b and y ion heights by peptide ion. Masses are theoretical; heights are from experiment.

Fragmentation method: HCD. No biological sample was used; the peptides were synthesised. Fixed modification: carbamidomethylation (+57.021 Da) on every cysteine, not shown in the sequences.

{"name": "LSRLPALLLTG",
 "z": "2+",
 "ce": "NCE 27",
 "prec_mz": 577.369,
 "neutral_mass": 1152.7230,
 "ions": [[177.087, 38, "y2"], [201.123, 1, "b2"], [290.171, 11, "y3"], [357.224, 1, "b3"], [376.245, 13, "b7++"], [403.255, 1, "y4"], [432.787, 55, "b8++"], [470.309, 3, "b4"], [489.329, 18, "b9++"], [539.853, 26, "b10++"], [638.398, 8, "b6"], [684.429, 1, "y7"], [751.482, 46, "b7"], [797.513, 1, "y8"], [864.567, 100, "b8"], [977.651, 53, "b9"], [1040.646, 1, "y10"]]}

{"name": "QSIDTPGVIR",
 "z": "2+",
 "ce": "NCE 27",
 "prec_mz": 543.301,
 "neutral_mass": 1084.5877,
 "ions": [[175.119, 14, "y1"], [216.098, 11, "b2"], [271.176, 9, "y5++"], [288.203, 8, "y2"], [321.700, 5, "y6++"], [329.182, 3, "b3"], [444.293, 7, "y4"], [541.346, 100, "y5"], [642.393, 35, "y6"], [757.420, 54, "y7"], [870.504, 29, "y8"], [957.536, 11, "y9"]]}

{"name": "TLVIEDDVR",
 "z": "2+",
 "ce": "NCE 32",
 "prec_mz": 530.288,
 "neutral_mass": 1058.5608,
 "ions": [[175.119, 22, "y1"], [215.139, 84, "b2"], [274.187, 43, "y2"], [314.207, 19, "b3"], [373.688, 5, "y6++"], [389.214, 6, "y3"], [504.241, 11, "y4"], [633.284, 48, "y5"], [746.368, 77, "y6"], [845.436, 100, "y7"]]}

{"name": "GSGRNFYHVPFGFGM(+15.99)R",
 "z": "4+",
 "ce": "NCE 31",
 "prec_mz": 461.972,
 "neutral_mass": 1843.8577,
 "ions": [[175.119, 12, "y1"], [190.092, 3, "y3++"], [263.626, 15, "y4++"], [322.154, 7, "y2"], [379.176, 85, "y3"], [414.197, 2, "y7++"], [460.212, 100, "b8++"], [509.746, 82, "b9++"], [526.244, 14, "y4"], [558.273, 21, "b10++"], [583.266, 24, "y5"], [631.807, 2, "b11++"], [660.318, 14, "b12++"], [782.358, 18, "b7"], [827.387, 2, "y7"], [919.417, 14, "b8"], [1018.485, 35, "b9"]]}

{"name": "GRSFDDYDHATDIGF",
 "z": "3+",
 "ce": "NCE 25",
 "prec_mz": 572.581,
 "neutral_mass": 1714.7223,
 "ions": [[166.086, 55, "y1"], [223.108, 37, "y2"], [336.192, 1, "y3"], [547.220, 8, "b9++"], [563.257, 2, "b5"], [582.739, 10, "b10++"], [633.263, 9, "b11++"], [678.284, 3, "b6"], [690.776, 100, "b12++"], [747.318, 29, "b13++"], [775.829, 67, "b14++"], [956.374, 3, "b8"], [1093.433, 1, "b9"], [1164.470, 1, "b10"]]}

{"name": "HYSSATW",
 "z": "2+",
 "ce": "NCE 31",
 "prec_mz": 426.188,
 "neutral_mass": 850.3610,
 "ions": [[205.097, 77, "y1"], [301.130, 100, "b2"], [306.145, 19, "y2"], [324.143, 2, "b6++"], [388.162, 12, "b3"], [475.194, 15, "b4"], [546.231, 26, "b5"], [647.278, 10, "b6"]]}

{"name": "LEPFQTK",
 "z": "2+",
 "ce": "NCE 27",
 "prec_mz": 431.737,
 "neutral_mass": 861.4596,
 "ions": [[147.113, 18, "y1"], [243.134, 32, "b2"], [248.160, 5, "y2"], [310.674, 52, "y5++"], [376.219, 5, "y3"], [523.287, 10, "y4"], [620.340, 100, "y5"], [749.383, 8, "y6"]]}

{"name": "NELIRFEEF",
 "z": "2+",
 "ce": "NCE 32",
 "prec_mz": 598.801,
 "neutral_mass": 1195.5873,
 "ions": [[166.086, 43, "y1"], [244.093, 57, "b2"], [295.129, 7, "y2"], [357.177, 30, "b3"], [420.716, 2, "y6++"], [424.171, 1, "y3"], [451.740, 1, "b7++"], [470.261, 1, "b4"], [516.261, 1, "b8++"], [571.240, 1, "y4"], [626.362, 9, "b5"], [727.341, 42, "y5"], [773.430, 4, "b6"], [840.425, 80, "y6"], [902.473, 24, "b7"], [953.509, 100, "y7"], [1031.516, 24, "b8"], [1082.552, 7, "y8"]]}

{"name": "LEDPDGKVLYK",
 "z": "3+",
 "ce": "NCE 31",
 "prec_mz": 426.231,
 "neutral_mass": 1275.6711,
 "ions": [[147.113, 17, "y1"], [243.134, 13, "b2"], [310.176, 13, "y2"], [325.715, 1, "y5++"], [354.226, 6, "y6++"], [358.161, 6, "b3"], [411.740, 8, "y7++"], [423.260, 8, "y3"], [460.266, 100, "y8++"], [517.779, 4, "y9++"], [522.329, 9, "y4"], [582.301, 1, "y10++"], [650.424, 2, "y5"], [707.445, 13, "y6"], [822.472, 32, "y7"], [854.425, 1, "b8"], [919.525, 10, "y8"]]}

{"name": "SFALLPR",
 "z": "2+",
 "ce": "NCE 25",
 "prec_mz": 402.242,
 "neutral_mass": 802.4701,
 "ions": [[175.119, 2, "y1"], [235.108, 30, "b2"], [249.674, 1, "y4++"], [272.172, 9, "y2"], [285.192, 1, "y5++"], [306.145, 13, "b3"], [358.726, 2, "y6++"], [385.256, 18, "y3"], [419.229, 1, "b4"], [498.340, 30, "y4"], [569.377, 100, "y5"], [716.445, 1, "y6"]]}

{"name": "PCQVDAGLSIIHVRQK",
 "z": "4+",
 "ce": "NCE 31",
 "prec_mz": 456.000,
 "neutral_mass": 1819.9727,
 "ions": [[147.113, 31, "y1"], [258.091, 18, "b2"], [334.204, 18, "y5++"], [386.149, 53, "b3"], [390.746, 26, "y6++"], [431.272, 13, "y3"], [447.288, 9, "y7++"], [485.218, 29, "b4"], [490.804, 100, "y8++"], [530.341, 17, "y4"], [547.346, 37, "y9++"], [575.856, 74, "y10++"], [600.245, 47, "b5"], [611.375, 37, "y11++"], [667.400, 73, "y5"], [668.888, 10, "y12++"], [728.303, 17, "b7"], [780.484, 31, "y6"]]}

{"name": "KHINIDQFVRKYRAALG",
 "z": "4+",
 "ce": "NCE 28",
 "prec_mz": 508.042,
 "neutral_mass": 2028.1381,
 "ions": [[189.123, 6, "y2"], [247.148, 10, "b4++"], [266.161, 7, "b2"], [303.690, 5, "b5++"], [361.203, 23, "b6++"], [379.245, 8, "b3"], [394.237, 2, "y10+++"], [425.233, 4, "b7++"], [436.923, 4, "y11+++"], [467.783, 3, "y8++"], [475.265, 9, "y12+++"], [493.288, 16, "b4"], [512.960, 5, "y13+++"], [517.317, 20, "y9++"], [588.669, 6, "y15+++"], [590.851, 60, "y10++"], [606.372, 5, "b5"], [614.348, 5, "b15+++"], [634.355, 54, "y16+++"], [652.043, 6, "b16+++"], [654.880, 89, "y11++"], [712.394, 100, "y12++"], [721.399, 9, "b6"], [768.936, 16, "y13++"], [825.957, 10, "y14++"], [882.499, 3, "y15++"]]}

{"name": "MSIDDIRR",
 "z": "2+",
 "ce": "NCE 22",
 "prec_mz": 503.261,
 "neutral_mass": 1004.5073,
 "ions": [[175.119, 58, "y1"], [219.080, 25, "b2"], [280.169, 100, "y4++"], [337.683, 10, "y5++"], [394.225, 22, "y6++"], [437.741, 29, "y7++"], [444.304, 81, "y3"], [447.191, 25, "b4"], [559.331, 31, "y4"], [562.218, 48, "b5"], [674.358, 24, "y5"], [787.442, 7, "y6"], [831.403, 58, "b7"]]}